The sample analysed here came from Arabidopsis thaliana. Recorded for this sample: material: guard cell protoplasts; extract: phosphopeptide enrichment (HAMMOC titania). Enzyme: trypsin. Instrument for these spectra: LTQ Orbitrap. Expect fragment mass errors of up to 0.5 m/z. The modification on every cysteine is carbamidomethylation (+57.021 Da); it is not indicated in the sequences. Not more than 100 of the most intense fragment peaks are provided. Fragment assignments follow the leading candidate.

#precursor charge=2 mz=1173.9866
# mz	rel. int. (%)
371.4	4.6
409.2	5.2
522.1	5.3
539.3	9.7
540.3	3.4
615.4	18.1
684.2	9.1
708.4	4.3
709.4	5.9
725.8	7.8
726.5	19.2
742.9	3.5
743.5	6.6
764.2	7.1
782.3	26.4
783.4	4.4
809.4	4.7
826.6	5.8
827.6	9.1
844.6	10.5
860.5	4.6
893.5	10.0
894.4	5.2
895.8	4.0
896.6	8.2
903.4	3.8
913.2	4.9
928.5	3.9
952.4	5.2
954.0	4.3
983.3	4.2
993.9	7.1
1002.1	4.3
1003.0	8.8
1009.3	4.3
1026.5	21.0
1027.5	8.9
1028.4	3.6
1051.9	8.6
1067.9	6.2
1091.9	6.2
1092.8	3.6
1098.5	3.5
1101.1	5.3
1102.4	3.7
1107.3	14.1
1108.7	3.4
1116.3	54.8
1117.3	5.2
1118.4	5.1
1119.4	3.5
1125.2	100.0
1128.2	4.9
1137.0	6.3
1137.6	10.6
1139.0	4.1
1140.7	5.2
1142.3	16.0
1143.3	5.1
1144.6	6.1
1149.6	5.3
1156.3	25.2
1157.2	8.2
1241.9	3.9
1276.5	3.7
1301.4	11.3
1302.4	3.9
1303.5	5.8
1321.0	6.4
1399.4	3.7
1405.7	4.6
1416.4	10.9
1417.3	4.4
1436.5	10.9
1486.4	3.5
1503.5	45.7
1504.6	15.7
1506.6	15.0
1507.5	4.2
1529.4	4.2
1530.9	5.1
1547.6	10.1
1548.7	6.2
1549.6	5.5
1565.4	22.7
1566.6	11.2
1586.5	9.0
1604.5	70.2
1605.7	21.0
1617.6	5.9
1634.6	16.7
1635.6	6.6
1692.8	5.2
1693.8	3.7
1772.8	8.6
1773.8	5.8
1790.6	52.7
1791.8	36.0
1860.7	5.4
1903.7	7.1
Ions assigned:
b5-H2O: 539.3
y5: 615.4
y6-H3PO4: 684.2
y6-H2O: 764.2
y6: 782.3
y6 isotope: 783.4
b7: 844.6
y14(2+): 895.8
y15(2+): 952.4
y16-H3PO4(2+): 954.0
y16(2+): 1003.0
y8-NH3: 1009.3
y8: 1026.5
y8 isotope: 1027.5
y18(2+): 1116.3
precursor-H3PO4(2+): 1125.2
y10: 1301.4
y10 isotope: 1302.4
b11-H2O: 1303.5
y11-NH3: 1399.4
y11: 1416.4
y11 isotope: 1417.3
b12: 1436.5
y12-NH3: 1486.4
y12: 1503.5
y12 isotope: 1504.6
y13-H3PO4: 1506.6
y13-H3PO4 isotope: 1507.5
b13-H2O: 1547.6
b13-H2O isotope: 1548.7
y13-H2O: 1586.5
y13: 1604.5
y13 isotope: 1605.7
b14-H3PO4: 1634.6
b14-H3PO4 isotope: 1635.6
y14-H3PO4: 1692.8
y14-H3PO4 isotope: 1693.8
y14: 1790.6
y14 isotope: 1791.8
b16-H3PO4: 1860.7
y15: 1903.7
Candidate peptides:
- DNLTLWTSDM(ox)QDES(ph)PEEIK - 99%
Formula: C95H148N23O42PS; Calculated mass: 2345.9611 Da; Precursor error: -1.0 ppm; Explained intensity: 63%; Backbone bonds with an ion: 12 of 18; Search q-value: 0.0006